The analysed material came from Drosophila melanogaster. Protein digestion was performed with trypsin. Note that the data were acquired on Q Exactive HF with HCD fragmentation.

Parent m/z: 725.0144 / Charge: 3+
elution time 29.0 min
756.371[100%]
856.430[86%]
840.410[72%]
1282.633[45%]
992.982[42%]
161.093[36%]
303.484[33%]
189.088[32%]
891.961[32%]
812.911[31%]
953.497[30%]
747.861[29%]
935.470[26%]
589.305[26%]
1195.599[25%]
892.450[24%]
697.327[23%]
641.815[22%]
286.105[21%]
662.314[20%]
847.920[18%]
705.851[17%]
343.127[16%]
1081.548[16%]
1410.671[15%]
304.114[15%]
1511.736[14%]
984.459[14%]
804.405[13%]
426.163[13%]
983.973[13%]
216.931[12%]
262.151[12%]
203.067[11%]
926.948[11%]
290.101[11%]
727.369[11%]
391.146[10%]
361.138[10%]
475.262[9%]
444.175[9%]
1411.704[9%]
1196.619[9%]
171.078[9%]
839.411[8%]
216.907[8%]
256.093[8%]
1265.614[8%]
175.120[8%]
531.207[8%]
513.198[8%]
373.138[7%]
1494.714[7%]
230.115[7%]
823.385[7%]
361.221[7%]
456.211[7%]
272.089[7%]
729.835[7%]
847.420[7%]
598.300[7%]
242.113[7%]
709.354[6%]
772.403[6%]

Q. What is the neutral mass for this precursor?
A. 2172.021 Da, calculated as (m/z − 1.00728) × 3.

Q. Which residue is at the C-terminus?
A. Arginine, written R.

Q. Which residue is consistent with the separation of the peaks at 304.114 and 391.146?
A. The interval measures 87.032 and matches serine (S), residue mass 87.032.

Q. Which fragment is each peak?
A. [(175.120, "y1 +R"), (262.151, "y2 +S"), (361.221, "y3 +V"), (475.262, "y4 +N"), (589.305, "y5 +N"), (840.410, "y7 +NH"), (953.497, "y8 +I"), (1081.548, "y9 +Q"), (1195.599, "y10 +N"), (598.300, "y10++"), (1282.633, "y11 +S"), (641.815, "y11++"), (1410.671, "y12 +Q"), (705.851, "y12++"), (1511.736, "y13 +T"), (756.371, "y13++"), (812.911, "y14++ +I"), (856.430, "y15++ +S"), (891.961, "y16++ +A"), (935.470, "y17++ +S"), (992.982, "y18++ +D"), (189.088, "b2 +TS"), (304.114, "b3 +D"), (391.146, "b4 +S"), (823.385, "y7-NH3"), (1265.614, "y11-NH3"), (697.327, "y12-NH3++"), (1494.714, "y13-NH3"), (747.861, "y13-NH3++"), (804.405, "y14-NH3++"), (847.420, "y15-H2O++"), (847.920, "y15-NH3++"), (926.948, "y17-NH3++"), (983.973, "y18-H2O++"), (984.459, "y18-NH3++"), (171.078, "b2-H2O"), (286.105, "b3-H2O"), (373.138, "b4-H2O"), (444.175, "b5-H2O"), (531.207, "b6-H2O"), (161.093, "a2"), (203.067, "internal-SD"), (230.115, "internal-TQ"), (272.089, "internal-SDS-H2O"), (290.101, "internal-SDS"), (361.138, "internal-SDSA")]

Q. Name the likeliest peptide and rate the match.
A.
#1 TSDSASITQSNQINHNNVSR - 99%

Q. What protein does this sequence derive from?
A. Geranylgeranyl pyrophosphate synthase (qm, O61539), residues 308 to 327.

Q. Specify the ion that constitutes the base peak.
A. m/z 756.371 is labelled y13++, which refers to the last 13 residues (TQSNQINHNNVSR), charge 2+.